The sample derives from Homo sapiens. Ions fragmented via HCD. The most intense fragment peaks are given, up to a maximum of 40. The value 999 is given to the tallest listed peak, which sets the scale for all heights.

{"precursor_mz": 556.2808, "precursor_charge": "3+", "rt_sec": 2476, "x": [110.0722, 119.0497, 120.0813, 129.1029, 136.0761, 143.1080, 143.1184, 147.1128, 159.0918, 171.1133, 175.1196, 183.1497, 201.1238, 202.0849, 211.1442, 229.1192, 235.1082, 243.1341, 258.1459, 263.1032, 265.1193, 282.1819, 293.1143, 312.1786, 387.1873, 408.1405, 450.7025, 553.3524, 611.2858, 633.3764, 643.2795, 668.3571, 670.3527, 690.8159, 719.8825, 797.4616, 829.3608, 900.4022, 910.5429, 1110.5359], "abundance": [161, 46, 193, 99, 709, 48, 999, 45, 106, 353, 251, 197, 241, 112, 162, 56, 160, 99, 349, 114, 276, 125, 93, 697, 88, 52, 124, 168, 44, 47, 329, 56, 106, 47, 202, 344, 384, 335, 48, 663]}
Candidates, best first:
  AVSGLEPLAWSEDHR	99%
Theoretical neutral mass: 1665.8111 Da
Share of listed intensity explained: 63%
Bond coverage: 8 of 14
Taxon: Homo sapiens
Observed mass: 1665.821 Da
Residues whose order the peaks leave open: A1-V2, G4-E6, P7-L8, S11-D13
Fragment annotation:
* 110.07 = imm(H)
* 143.12 = a2
* 159.09 = imm(W)
* 171.11 = b2
* 175.12 = y1
* 183.15 = internal PL-CO
* 211.14 = internal PL
* 243.13 = internal LE
* 258.15 = b3
* 282.18 = internal PLA
* 312.18 = y2
* 387.19 = internal SGLE
* 450.70 = y7++
* 611.29 = y10-H2O++
* 643.28 = y5
* 829.36 = y6
* 900.40 = y7
* 1110.54 = y9